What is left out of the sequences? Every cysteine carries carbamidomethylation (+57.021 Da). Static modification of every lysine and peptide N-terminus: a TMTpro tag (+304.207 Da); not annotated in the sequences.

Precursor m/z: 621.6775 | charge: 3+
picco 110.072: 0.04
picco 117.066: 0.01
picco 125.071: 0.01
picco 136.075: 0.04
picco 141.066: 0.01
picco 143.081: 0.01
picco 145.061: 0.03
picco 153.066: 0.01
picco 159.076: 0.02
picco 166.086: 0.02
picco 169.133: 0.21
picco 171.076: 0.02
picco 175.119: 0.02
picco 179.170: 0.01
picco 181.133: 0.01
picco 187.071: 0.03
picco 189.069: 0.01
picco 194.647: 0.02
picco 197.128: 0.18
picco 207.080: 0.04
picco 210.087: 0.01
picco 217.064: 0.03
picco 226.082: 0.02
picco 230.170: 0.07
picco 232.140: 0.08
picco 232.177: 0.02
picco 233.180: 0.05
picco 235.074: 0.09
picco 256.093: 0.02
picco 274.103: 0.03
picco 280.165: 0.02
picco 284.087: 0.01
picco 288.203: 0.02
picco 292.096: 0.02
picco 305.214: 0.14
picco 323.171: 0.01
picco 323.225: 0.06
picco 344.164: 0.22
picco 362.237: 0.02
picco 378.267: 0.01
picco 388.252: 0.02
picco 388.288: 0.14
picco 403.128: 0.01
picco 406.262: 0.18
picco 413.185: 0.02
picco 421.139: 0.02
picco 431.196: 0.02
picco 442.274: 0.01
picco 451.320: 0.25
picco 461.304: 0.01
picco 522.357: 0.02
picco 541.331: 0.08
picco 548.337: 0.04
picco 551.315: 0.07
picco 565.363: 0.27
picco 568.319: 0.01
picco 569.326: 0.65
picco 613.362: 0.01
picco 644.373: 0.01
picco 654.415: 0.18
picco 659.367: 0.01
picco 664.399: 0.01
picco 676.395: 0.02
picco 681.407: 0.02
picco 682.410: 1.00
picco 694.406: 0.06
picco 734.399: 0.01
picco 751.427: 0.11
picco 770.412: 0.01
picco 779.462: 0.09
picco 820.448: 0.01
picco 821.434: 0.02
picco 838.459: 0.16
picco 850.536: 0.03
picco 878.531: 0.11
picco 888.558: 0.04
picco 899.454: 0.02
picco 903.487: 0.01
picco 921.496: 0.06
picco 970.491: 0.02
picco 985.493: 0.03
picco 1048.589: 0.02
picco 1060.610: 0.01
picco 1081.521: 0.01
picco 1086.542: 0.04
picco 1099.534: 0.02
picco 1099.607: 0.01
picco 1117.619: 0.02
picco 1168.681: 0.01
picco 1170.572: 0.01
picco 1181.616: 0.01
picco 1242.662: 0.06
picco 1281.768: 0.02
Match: TYIPVM[Oxidation]SGENK
How sure: almost certain, 99%
Chemical formula: C70[13C]14H137N15[15N]4O25S; Theoretical neutral mass: 1862.0105 Da; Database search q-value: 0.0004; From protein: Titin (TTN, A0A9F5I8Y1); Position in protein: 13817-13827; Species: Python bivittatus; Stretches of unproven order: none
Interpreted peaks: 117.066 = int SG-CO; 136.075 = imm(Y); 145.061 = int SG; 159.076 = int GE-CO; 169.133 = int PV-CO; 187.071 = int GE; 197.128 = int PV; 207.080 = int M[Oxidation]S-CO; 217.064 = int M[Oxidation]S-H2O; 235.074 = int M[Oxidation]S; 256.093 = int SGE-H2O; 274.103 = int SGE; 292.096 = int M[Oxidation]SG; 305.214 = whole tag; 344.164 = int PVM[Oxidation]; 378.267 = a1; 406.262 = b1; 421.139 = int M[Oxidation]SGE; 431.196 = int PVM[Oxidation]S; 451.320 = y1; 541.331 = a2; 548.337 = y2-NH3; 551.315 = b2-H2O; 565.363 = y2; 569.326 = b2; 654.415 = a3; 664.399 = b3-H2O; 676.395 = y3-H2O; 682.410 = b3; 694.406 = y3; 734.399 = y4-NH3; 751.427 = y4; 779.462 = b4; 820.448 = y5-H2O; 821.434 = y5-NH3; 838.459 = y5; 850.536 = a5; 878.531 = b5; 921.496 = y6-CH4SO; 985.493 = y6; 1117.619 = y8-CH4SO; 1181.616 = y8

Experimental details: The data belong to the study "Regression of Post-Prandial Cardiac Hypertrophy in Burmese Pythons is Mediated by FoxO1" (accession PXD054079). The sample was taken from Python bivittatus. Recorded for this sample: material: heart ventricle tissue; mixed: pooled feeding timepoints (TMT multiplex). Digestion: trypsin. Data were collected on Q Exactive HF-X. Multiply charged fragments may be listed at their singly charged m/z, since the data were charge-deconvoluted.